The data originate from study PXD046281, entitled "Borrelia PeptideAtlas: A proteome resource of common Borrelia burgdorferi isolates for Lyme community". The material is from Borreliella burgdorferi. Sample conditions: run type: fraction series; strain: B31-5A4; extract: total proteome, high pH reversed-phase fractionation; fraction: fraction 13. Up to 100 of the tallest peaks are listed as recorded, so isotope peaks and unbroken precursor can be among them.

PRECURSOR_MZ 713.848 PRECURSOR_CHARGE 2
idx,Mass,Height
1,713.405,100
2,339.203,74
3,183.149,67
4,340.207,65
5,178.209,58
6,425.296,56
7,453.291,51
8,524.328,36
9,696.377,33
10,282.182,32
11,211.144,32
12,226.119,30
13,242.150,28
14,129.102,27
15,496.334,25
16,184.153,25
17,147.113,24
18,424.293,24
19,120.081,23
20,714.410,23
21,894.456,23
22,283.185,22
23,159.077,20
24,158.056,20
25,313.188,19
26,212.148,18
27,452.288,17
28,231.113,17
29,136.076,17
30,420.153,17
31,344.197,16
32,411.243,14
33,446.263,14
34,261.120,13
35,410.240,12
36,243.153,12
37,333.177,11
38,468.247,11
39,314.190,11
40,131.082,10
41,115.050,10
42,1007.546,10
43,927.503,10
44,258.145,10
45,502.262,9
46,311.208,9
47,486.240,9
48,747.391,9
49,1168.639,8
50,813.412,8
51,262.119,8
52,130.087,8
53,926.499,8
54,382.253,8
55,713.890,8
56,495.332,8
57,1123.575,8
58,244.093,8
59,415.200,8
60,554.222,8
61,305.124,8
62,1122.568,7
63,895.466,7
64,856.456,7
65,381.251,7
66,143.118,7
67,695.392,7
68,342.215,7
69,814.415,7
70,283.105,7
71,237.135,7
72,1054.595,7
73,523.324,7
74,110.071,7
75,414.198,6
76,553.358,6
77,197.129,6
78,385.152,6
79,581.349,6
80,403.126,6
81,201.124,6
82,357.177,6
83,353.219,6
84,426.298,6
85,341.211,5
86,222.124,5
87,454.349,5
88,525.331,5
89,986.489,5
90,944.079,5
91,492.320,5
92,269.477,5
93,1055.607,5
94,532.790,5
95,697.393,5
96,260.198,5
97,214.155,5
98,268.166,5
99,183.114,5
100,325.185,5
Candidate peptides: no peptide assigned
Precursor neutral mass: 1425.681 Da